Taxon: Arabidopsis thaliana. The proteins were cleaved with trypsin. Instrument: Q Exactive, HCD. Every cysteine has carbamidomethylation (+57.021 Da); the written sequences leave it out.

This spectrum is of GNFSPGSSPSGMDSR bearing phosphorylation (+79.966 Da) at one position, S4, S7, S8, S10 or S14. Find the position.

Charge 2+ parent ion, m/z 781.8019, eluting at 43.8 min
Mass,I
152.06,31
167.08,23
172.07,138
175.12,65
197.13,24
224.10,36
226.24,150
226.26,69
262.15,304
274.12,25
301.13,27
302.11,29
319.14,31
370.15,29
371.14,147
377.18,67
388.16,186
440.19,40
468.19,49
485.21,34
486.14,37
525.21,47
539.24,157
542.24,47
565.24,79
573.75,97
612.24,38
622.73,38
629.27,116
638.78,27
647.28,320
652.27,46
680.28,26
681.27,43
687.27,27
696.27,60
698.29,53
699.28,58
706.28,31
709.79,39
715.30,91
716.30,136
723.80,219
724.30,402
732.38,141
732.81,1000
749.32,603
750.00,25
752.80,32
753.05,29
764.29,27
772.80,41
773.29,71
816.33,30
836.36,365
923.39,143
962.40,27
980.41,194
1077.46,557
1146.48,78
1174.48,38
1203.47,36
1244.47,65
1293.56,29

There is a fit between y(11)^2+ at 539.24, y(10) at 980.41 and y(11) at 1077.46 and S4, and none between y(11)^2+ at 539.24, y(10) at 980.41 and y(11) at 1077.46 and S7. S4 accounts for y(8) at 836.36, y(10) at 980.41 and y(11) at 1077.46, which S8 cannot do. When tested against y(7) at 749.32, y(8) at 836.36 and y(11) at 1077.46, the placement at S4 holds and the placement at S10 does not. S4 is the site: GNFS[Phospho]PGSSPSGMDSR.

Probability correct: 99%
Fragment ions: 172.07 is b(2), 175.12 is y(1), 262.15 is y(2), 301.13 is b(3)-H2O, 302.11 is b(3)-NH3, 319.14 is b(3), 377.18 is y(3), 388.16 is b(4)-H3PO4, 485.21 is b(5)-H3PO4, 486.14 is b(4), 539.24 is y(11)^2+, 542.24 is b(6)-H3PO4, 565.24 is y(5), 573.75 is y(12)-H3PO4^2+, 622.73 is y(12)^2+, 629.27 is b(7)-H3PO4, 647.28 is y(13)-H3PO4^2+, 652.27 is y(6), 696.27 is y(13)^2+, 716.30 is b(8)-H3PO4, 732.81 is parent-H3PO4^2+, 749.32 is y(7), 772.80 is parent-H2O^2+, 773.29 is parent-NH3^2+, 836.36 is y(8), 923.39 is y(9), 962.40 is y(10)-H2O, 980.41 is y(10), 1077.46 is y(11), 1146.48 is y(12)-H3PO4, 1203.47 is b(13)-H3PO4, 1244.47 is y(12), 1293.56 is y(13)-H3PO4